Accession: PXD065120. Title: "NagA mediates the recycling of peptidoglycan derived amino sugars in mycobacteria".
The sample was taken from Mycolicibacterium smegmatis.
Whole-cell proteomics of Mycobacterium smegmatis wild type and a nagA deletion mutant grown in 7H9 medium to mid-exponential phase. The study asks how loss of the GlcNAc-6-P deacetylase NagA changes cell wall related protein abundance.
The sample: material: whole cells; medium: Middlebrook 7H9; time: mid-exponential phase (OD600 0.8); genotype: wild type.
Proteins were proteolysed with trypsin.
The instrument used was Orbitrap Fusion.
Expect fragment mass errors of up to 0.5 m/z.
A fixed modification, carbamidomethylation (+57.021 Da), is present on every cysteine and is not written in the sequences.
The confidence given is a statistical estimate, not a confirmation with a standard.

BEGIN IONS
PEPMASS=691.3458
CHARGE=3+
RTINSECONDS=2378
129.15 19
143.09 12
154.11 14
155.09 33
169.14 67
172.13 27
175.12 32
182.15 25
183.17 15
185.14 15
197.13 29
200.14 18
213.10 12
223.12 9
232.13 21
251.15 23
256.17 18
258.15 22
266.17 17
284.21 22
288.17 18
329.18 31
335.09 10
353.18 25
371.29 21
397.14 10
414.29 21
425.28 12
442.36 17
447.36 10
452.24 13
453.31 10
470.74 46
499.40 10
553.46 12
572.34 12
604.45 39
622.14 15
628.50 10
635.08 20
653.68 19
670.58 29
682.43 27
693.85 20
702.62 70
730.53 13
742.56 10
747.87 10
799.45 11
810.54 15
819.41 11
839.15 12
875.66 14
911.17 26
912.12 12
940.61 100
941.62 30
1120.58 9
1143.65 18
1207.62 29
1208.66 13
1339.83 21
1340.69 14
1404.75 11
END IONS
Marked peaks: 175.12 y1 +R; 288.17 y2 +L; 425.28 y3 +H; 553.46 y4 +Q; 682.43 y5 +E; 810.54 y6 +Q; 1120.58 y8 +YM[Oxidation]; 1207.62 y9 +S; 604.45 y9 2+; 702.62 y11 2+ +PV; 839.15 y14 2+ +SSV; 200.14 b2 +QA; 182.15 b2-H2O; 172.13 a2; 940.61 b17-H2O 2+ or y7-NH3; 1208.66 y9 13C
Leading candidate: QAPVSSVPVSYM[Oxidation]QEQHLR (99%)
Chemical formula: C89H142N26O29S | Calculated monoisotopic mass: 2071.0157 Da | Error: -0.0 ppm | Explained intensity: 34% | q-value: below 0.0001 | Precursor neutral mass: 2071.016 Da | Stretches of unproven order: Q1-A2, P3-V4, S5-V7, P8-V9, Y11-M12